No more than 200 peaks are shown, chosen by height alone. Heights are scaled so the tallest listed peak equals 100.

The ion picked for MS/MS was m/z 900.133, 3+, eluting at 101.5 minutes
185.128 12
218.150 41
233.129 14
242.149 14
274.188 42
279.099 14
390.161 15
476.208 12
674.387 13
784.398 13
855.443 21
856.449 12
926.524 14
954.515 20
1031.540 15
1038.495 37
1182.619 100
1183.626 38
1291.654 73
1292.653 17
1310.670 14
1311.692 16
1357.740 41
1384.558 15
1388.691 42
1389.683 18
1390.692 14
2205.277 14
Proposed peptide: WREQLAAVLDQPPYEEVTAVEVR, probability 0.90
Formula: C121H188N32O38
Calculated mass: 2697.3762 Da
Matched intensity: 70%
Backbone bonds with an ion: 9 of 22
Precursor neutral mass: 2697.377 Da
Labelled peaks:
- y2, 274.188
- y6, 674.387
- y9, 1031.540
- y11, 1291.654
- y12, 1388.691
- b6, 784.398
- b7, 855.443
- b8, 954.515
- b10, 1182.619
- b11, 1310.670
- int. LA, 185.128
- int. QL, 242.149
- int. PYE, 390.161
- b7 isotope, 856.449
- b10 isotope, 1183.626
- y11 isotope, 1292.653
- y12 isotope, 1389.683
- y12 2nd isotope, 1390.692

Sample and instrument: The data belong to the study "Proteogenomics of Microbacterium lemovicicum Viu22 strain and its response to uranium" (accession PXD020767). The sample was prepared from Microbacterium sp. LEw-1055. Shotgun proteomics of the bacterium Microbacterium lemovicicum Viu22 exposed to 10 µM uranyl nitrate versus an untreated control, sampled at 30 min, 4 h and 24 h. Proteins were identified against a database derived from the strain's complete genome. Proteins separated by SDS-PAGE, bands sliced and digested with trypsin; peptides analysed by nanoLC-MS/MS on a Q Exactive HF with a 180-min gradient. The sample: strain: Viu22. Digest: trypsin. The experiment used Q Exactive HF as its mass spectrometer.